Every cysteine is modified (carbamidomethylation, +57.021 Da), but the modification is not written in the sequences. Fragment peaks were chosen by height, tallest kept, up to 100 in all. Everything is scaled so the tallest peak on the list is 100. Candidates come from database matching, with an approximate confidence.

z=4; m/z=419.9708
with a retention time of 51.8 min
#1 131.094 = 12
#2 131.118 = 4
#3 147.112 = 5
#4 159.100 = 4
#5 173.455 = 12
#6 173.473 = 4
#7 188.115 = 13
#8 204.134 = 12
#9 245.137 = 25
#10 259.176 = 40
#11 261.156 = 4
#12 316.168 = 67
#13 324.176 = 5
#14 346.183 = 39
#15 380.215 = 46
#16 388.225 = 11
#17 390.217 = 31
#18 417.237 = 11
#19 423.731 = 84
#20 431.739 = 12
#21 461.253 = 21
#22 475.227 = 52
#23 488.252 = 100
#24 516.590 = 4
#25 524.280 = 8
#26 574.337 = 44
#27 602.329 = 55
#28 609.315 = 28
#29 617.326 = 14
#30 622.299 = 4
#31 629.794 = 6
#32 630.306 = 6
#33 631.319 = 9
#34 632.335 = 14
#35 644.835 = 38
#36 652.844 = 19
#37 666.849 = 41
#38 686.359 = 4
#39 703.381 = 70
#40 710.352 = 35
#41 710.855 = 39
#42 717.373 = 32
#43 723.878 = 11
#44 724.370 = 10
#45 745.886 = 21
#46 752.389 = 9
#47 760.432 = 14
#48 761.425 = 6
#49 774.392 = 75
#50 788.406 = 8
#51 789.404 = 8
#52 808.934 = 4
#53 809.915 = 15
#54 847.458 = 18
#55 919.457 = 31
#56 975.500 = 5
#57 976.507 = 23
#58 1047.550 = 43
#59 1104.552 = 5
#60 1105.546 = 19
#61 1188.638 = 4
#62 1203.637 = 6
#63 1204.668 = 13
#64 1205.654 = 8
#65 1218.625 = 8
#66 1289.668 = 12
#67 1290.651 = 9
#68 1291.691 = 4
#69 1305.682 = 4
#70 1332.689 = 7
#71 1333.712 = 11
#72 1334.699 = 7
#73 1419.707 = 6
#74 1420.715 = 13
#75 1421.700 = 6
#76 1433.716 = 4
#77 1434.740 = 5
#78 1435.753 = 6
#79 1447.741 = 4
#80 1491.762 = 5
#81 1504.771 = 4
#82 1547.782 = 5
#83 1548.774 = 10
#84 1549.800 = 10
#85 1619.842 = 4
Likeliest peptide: LQMAIEESKRETGGK [0.99]
Formula: C69H121N21O25S | Theoretical neutral mass: 1675.8563 Da | Error: -1.3 ppm | Intensity explained: 80% | Backbone bonds with an ion: 14 of 14 | Protein match: Epsin-1 (Epn1, Q80VP1) | Protein positions: 238-252
Peak annotations:
147.112,y1 +K
204.134,y2 +G
261.156,y3 +G
131.094,z1 +K
188.115,z2 +G
245.137,z3 +G
346.183,z4 +T
475.227,z5 +E
316.168,z6^2 +R
380.215,z7^2 +K
423.731,z8^2 +S
975.500,z9 +E
488.252,z9^2
609.315,z11^2 +IE
644.835,z12^2 +A
1419.707,z13 +M
710.352,z13^2
131.118,c1 +L
259.176,c2 +Q
390.217,c3 +M
461.253,c4 +A
574.337,c5 +I
703.381,c6 +E
919.457,c8 +ES
1047.550,c9 +K
524.280,c9^2
602.329,c10^2 +R
1332.689,c11 +E
666.849,c11^2
717.373,c12^2 +T
745.886,c13^2 +G
1547.782,c14 +G
774.392,c14^2
632.335,z6+H
760.432,z7+H
847.458,z8+H
976.507,z9+H
1105.546,z10+H
1218.625,z11+H
1289.668,z12+H
1420.715,z13+H
1548.774,z14+H
710.855,z13^2 13C

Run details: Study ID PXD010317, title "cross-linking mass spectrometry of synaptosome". The sample was taken from Mus musculus. Sample conditions: run type: fraction series; strain: C57BL/6; material: hippocampus; extract: synaptosome fraction; treatment: DSSO cross-linking; fraction: SCX fraction 18. The protease here was trypsin. Acquired on LTQ Orbitrap Elite with ETD.